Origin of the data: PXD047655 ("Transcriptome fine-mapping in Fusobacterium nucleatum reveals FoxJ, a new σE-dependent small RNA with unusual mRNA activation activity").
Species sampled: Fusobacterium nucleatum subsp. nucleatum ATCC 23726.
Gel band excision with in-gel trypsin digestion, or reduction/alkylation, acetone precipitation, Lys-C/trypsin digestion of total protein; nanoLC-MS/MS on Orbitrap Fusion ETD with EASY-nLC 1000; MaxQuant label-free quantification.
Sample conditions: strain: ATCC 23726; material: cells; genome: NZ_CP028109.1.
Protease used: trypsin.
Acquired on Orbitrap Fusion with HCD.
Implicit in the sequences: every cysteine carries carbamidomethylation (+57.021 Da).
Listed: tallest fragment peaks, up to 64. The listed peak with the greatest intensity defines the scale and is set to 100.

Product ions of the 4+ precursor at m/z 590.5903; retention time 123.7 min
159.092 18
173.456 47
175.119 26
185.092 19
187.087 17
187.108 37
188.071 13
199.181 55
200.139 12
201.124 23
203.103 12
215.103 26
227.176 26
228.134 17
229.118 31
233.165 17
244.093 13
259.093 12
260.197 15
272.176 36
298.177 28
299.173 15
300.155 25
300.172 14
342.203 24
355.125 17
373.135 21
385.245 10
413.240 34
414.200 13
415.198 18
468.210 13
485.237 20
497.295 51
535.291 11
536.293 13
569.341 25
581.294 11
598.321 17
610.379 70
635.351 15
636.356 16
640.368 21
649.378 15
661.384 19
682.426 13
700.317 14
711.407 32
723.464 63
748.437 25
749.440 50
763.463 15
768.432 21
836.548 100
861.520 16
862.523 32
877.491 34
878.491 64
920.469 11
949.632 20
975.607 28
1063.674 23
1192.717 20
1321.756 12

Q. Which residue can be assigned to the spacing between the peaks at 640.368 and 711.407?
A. Difference 71.039, in line with alanine (A) (residue mass 71.037).

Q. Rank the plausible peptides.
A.
#1 IIDALNALDVEENILILGHKR	very strong

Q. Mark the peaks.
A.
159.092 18 ?
173.456 47 ?
175.119 26 y1
185.092 19 ?
187.087 17 ?
187.108 37 ?
188.071 13 ?
199.181 55 a2
200.139 12 ?
201.124 23 ?
203.103 12 ?
215.103 26 ?
227.176 26 b2
228.134 17 ?
229.118 31 ?
233.165 17 ?
244.093 13 ?
259.093 12 ?
260.197 15 ?
272.176 36 ?
298.177 28 ?
299.173 15 int ALN
300.155 25 int IDA
300.172 14 ?
342.203 24 b3
355.125 17 int EEN-H2O
373.135 21 int EEN
385.245 10 a4
413.240 34 b4
414.200 13 int DALN
415.198 18 ?
468.210 13 ?
485.237 20 ?
497.295 51 y4
535.291 11 ?
536.293 13 ?
569.341 25 ?
581.294 11 ?
598.321 17 ?
610.379 70 y5
635.351 15 ?
636.356 16 ?
640.368 21 b6
649.378 15 ?
661.384 19 y11(2+)
682.426 13 ?
700.317 14 ?
711.407 32 b7
723.464 63 y6
748.437 25 ?
749.440 50 ?
763.463 15 ?
768.432 21 y13(2+)
836.548 100 y7
861.520 16 ?
862.523 32 ?
877.491 34 ?
878.491 64 ?
920.469 11 ?
949.632 20 y8
975.607 28 ?
1063.674 23 y9
1192.717 20 y10
1321.756 12 y11